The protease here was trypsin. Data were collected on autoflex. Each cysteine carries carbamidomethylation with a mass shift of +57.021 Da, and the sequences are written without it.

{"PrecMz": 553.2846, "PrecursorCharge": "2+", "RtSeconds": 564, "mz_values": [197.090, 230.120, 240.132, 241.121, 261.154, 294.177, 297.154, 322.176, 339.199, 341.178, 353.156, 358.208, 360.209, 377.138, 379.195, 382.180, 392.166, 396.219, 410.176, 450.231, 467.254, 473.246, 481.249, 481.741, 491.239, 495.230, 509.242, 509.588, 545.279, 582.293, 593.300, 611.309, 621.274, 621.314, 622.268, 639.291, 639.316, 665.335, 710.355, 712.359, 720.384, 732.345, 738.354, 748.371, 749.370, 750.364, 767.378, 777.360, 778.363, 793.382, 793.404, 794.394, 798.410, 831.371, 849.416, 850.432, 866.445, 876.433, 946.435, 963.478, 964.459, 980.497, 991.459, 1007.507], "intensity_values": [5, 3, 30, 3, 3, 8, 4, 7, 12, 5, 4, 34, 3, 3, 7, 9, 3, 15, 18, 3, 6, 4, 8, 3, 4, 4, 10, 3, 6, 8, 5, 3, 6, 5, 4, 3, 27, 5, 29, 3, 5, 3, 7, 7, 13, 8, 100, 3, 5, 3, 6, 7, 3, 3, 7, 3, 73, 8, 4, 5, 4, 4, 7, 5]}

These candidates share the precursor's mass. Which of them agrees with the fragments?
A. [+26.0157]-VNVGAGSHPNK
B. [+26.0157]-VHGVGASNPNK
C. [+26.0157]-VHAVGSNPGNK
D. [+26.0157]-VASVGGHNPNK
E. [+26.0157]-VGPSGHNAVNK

A, which is [+26.0157]-VNVGAGSHPNK.

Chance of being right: 85%
Labelled peaks:
240.132: b2
261.154: y2
322.176: b3-17
339.199: b3
341.178: y3-17
353.156: internal AGSH
358.208: y3
379.195: b4-17
396.219: b4
450.231: b5-17
467.254: b5
481.741: y10-18(2+)
582.293: y5
593.300: b7-18
611.309: b7
621.314: y6-18
639.316: y6
710.355: y7
748.371: b8
749.370: y8-18
750.364: y8-17
767.378: y8
849.416: y9-17
866.445: y9
963.478: y10-17
980.497: y10